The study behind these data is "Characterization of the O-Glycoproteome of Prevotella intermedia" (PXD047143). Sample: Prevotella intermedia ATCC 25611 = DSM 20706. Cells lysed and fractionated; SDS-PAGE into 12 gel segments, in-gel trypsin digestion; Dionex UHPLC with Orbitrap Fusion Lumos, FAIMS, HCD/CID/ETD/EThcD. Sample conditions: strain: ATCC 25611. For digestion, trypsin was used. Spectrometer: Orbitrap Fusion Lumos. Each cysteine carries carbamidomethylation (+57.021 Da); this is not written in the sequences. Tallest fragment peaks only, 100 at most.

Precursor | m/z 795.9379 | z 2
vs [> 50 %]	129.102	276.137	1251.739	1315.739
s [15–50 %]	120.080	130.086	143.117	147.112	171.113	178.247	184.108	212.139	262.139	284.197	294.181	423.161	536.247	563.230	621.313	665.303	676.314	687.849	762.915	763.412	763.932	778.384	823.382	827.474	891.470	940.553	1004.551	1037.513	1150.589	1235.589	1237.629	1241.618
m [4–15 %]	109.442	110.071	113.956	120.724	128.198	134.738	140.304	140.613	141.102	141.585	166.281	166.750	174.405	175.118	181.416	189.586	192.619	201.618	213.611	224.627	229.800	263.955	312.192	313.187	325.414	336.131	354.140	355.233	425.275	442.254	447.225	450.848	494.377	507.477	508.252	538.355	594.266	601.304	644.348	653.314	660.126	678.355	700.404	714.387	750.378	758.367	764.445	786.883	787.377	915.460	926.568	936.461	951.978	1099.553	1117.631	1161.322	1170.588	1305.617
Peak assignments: 1251.739 is y13-CH4SO, 1315.739 is y13, 276.137 is b2, 212.139 is b2-CH4SO, 891.470 is y9, 778.384 is y8, 827.474 is y9-CH4SO, 665.303 is y7, 1004.551 is y10, 940.553 is y10-CH4SO, 601.304 is y7-CH4SO, 1117.631 is y11, 926.568 is b8, 714.387 is y8-CH4SO, 594.266 is y6, 700.404 is b6, 175.118 is y1
Call: M[Oxidation]KPTLLLLAAGM[Oxidation]GSR, 0.99
Modified residues: oxidation on M1 and oxidation on M12 | Intensity explained: 32% | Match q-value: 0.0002 | Measured neutral mass: 1589.861 Da | Order not fixed by the main ion series: M1-K2, P3-T4, A10-S14
Probably co-isolated: ESHSITIFIGEDDK, 2+, precursor 795.88. Ions: 147.112 is y1, 262.139 is y2, 354.140 is b3, 563.230 is y5, 676.314 is y6, 823.382 is y7, 915.460 is b8, 936.461 is y8, 1037.513 is y9, 1150.589 is y10, 1237.629 is y11